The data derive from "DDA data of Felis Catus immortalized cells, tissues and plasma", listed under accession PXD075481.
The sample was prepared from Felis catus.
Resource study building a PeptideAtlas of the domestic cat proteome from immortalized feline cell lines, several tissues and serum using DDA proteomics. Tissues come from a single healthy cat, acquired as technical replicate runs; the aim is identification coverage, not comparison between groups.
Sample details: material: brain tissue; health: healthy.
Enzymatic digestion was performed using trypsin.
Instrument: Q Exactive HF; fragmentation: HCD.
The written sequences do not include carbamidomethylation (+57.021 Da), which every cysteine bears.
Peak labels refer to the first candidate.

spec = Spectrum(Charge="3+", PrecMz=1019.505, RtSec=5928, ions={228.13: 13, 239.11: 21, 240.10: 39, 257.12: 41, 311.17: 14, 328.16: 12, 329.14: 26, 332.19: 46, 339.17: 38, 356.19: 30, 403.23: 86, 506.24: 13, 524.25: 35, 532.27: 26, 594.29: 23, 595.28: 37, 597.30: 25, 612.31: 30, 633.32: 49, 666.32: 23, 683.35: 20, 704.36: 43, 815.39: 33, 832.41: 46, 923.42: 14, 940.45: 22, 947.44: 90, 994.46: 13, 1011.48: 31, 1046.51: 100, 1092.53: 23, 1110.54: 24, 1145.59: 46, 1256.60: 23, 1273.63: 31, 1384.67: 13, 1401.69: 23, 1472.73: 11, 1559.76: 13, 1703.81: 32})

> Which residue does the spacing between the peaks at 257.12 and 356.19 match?
The peaks are 99.07 apart, matching valine (V) with residue mass 99.07.

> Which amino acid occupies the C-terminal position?
The residue is lysine (K).

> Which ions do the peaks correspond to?
228.13 -> int QV, 239.11 -> b2-H2O, 240.10 -> b2-NH3, 257.12 -> b2, 328.16 -> int AQQ, 329.14 -> int AQE, 332.19 -> y3, 339.17 -> b3-NH3, 356.19 -> b3, 403.23 -> y4, 524.25 -> b5-NH3, 532.27 -> y5, 594.29 -> b6-H2O, 595.28 -> b6-NH3, 612.31 -> b6, 633.32 -> y6, 666.32 -> b7-NH3, 683.35 -> b7, 704.36 -> y7, 815.39 -> y8-NH3, 832.41 -> y8, 923.42 -> b9-NH3, 940.45 -> b9, 947.44 -> y9, 994.46 -> b10-NH3, 1011.48 -> b10, 1046.51 -> y10, 1092.53 -> b11-H2O, 1110.54 -> b11, 1145.59 -> y11, 1273.63 -> y12, 1384.67 -> y13-NH3, 1401.69 -> y13, 1472.73 -> y14, 1559.76 -> y15, 1703.81 -> y17

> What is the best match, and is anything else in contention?
QQVQGAAQEAVTAAGSSAQQVVDQATEAGQK
ID confidence: 0.99

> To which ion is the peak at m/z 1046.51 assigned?
The identity of the m/z 1046.51 peak is y10: the last 10 residues (VDQATEAGQK), charge 1+.

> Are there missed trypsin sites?
It has none.

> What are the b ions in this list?
b2, b3, b6, b7, b9, b10 and b11.